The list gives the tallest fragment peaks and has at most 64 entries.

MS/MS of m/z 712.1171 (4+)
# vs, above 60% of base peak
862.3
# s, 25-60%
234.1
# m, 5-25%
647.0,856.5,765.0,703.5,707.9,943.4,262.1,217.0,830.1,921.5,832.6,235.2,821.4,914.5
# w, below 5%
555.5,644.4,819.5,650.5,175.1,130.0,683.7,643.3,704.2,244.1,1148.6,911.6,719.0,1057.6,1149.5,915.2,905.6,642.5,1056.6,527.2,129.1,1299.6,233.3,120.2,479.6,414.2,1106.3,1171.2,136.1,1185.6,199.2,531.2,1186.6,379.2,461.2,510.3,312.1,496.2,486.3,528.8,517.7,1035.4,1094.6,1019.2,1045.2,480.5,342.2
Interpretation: NFPFERLYDLNHNEIGELIRMPK
Estimated confidence: confident
Formula: C129H197N35O36S
Calculated monoisotopic mass: 2844.4381 Da
Mass error: +0.4 ppm
Taxon: Mus musculus
Measured neutral mass: 2844.439 Da
Stretches of unproven order: N1-F2, P3-E5, R6-D9, L10-N11, N13-E14, I15-L18, I19-K23
Fragment assignments: 120.2 is imm(F), 129.1 is y1-H2O, 130.0 is y1-NH3, 136.1 is imm(Y), 234.1 is a2, 262.1 is b2, 644.4 is y5, 650.5 is y11++, 719.0 is y12++, 832.6 is y14++, 856.5 is y21-H2O+++ or y21-NH3+++, 862.3 is y21+++, 1056.6 is y9, 1106.3 is y18++, 1299.6 is y11

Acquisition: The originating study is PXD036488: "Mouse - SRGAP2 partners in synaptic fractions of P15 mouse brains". In terms of species, the sample is from Mus musculus. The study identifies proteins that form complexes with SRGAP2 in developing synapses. Conditions of this sample: strain: Swiss; material: brain synaptic membrane fraction; time: postnatal day 15; extract: co-immunoprecipitation, on-bead tryptic digest. Digestion protease: trypsin. Spectra were recorded on Orbitrap Fusion using HCD fragmentation. Fragment masses are of low resolution, good to about 0.5 m/z.